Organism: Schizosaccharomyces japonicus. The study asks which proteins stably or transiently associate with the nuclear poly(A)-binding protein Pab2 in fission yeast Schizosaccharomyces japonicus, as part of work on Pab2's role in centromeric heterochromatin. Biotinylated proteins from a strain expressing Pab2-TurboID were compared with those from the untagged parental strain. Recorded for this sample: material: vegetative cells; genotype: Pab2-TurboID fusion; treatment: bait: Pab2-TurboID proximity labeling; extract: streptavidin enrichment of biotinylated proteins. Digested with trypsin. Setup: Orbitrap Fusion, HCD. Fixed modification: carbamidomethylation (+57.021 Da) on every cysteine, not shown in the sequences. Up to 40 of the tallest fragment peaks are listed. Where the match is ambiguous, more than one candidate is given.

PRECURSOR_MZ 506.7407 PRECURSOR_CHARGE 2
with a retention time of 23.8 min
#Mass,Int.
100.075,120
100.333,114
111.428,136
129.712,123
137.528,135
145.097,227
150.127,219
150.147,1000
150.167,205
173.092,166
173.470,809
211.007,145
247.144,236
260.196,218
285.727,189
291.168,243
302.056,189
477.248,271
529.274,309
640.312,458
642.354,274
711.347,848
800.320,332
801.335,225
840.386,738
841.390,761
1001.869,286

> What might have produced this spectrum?
ATEAYWSGK
Confidence: very high

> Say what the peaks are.
m/z 291.168: y3
m/z 477.248: y4
m/z 640.312: y5
m/z 711.347: y6
m/z 840.386: y7
m/z 173.092: b2
m/z 145.097: a2
m/z 841.390: y7 isotope

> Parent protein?
5-methyltetrahydropteroyltriglutamate--homocysteine S-methyltransferase (met26, B6K226), residues 72 to 80.